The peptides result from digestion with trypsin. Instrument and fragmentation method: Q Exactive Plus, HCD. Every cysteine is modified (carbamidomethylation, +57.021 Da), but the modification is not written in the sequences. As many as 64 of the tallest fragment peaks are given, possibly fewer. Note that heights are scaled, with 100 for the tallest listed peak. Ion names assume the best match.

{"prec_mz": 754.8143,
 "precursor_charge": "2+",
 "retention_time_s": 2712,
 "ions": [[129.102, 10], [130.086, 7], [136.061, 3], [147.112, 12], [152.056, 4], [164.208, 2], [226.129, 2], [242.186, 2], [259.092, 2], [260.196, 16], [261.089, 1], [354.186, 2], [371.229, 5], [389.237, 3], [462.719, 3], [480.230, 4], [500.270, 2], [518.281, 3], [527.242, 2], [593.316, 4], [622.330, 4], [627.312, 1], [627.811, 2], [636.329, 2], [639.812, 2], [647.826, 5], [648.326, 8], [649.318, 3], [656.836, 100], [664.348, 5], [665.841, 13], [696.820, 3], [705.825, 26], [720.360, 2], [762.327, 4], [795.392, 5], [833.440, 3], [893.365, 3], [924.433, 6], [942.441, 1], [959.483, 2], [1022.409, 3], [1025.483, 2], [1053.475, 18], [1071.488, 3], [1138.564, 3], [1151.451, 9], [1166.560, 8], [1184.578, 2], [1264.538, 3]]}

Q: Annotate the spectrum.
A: 147.112 [y1], 260.196 [y2], 389.237 [y3], 518.281 [y4], 649.318 [y5], 720.360 [y6], 833.440 [y7], 129.102 [y1-H2O], 130.086 [y1-NH3], 242.186 [y2-H2O], 371.229 [y3-H2O], 500.270 [y4-H2O], 959.483 [y9-H3PO4], 622.330 [y11-H3PO4++], 226.129 [b2-H3PO4], 354.186 [b3-H3PO4], 762.327 [b7-H3PO4], 893.365 [b8-H3PO4], 1022.409 [b9-H3PO4], 1151.451 [b10-H3PO4], 1264.538 [b11-H3PO4], 705.825 [precursor-H3PO4++]

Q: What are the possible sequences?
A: S[+79.9663]RQGS[+79.9663]LAMEELK
Posterior probability: 0.99

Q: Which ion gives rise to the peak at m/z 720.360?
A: The ion y6 accounts for m/z 720.360: the last 6 residues (AMEELK), charge 1+.